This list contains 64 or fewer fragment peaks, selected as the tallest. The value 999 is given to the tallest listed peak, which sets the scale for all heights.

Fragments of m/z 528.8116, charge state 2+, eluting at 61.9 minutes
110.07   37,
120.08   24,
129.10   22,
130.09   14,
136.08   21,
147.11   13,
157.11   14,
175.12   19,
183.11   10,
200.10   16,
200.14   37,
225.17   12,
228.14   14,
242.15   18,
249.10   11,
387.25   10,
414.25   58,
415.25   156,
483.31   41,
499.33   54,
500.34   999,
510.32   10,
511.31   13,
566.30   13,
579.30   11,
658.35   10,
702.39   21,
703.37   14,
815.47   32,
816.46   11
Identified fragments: y1 at 175.12, y6 at 702.39, y7 at 815.47, b2 at 242.15, y1-H2O at 157.11
Peptide: LQIATNLQR (highly likely)
Chemical formula: C45H81N15O14
Theoretical neutral mass: 1055.6087 Da
Precursor error: -0.1 ppm
Intensity explained: 6%
Organism: Mus musculus
Observed mass: 1055.609 Da

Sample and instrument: The origin of the sample is Mus musculus. Protein cleavage by trypsin. Mass spectrometer: Orbitrap Exploris 480. Fragmentation method: HCD.